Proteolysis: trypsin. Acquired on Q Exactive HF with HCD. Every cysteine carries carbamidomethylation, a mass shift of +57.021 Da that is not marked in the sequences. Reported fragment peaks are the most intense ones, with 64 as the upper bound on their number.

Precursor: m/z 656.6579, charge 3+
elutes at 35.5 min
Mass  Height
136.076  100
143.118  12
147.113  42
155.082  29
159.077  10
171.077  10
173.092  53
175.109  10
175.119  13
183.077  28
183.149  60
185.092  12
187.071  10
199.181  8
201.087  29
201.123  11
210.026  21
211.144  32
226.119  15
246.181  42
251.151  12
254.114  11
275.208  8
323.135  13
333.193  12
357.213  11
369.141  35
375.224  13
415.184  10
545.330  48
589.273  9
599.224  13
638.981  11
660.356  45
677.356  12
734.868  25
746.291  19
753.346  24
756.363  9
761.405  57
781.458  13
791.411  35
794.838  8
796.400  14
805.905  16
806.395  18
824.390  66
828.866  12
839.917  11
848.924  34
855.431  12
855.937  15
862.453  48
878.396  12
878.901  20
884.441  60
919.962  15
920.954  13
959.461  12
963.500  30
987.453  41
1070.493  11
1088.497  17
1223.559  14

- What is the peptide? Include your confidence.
  EAADLDRAYTTTDGLEVK, confident, 99%

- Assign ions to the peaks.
  136.076  Y immonium
147.113  y1+
159.077  int(AD-CO)
173.092  a2+
183.077  b2-H2O+
187.071  int(AD)
201.087  b2+
246.181  y2+
254.114  b3-H2O+
357.213  y3-H2O+
369.141  b4-H2O+
375.224  y3+
415.184  int(ADLD)
545.330  y5+
660.356  y6+
677.356  y12++
734.868  y13++
753.346  b7-H2O+
761.405  y7+
791.411  y14++
824.390  b8-H2O+
839.917  y15-H2O++
848.924  y15++
862.453  y8+
884.441  y16++
919.962  y17++
963.500  y9+
987.453  b9-H2O+
1088.497  b10-H2O+

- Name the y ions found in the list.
  y1, y2, y3, y5, y6, y7, y8, y9, y12, y13, y14, y15, y16 and y17.

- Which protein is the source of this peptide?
  Aconitate hydratase (acnA, Q0K8F1), residues 407 to 424.

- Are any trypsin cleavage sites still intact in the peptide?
  Number missed: 1, directly after R7.

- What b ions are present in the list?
  b2.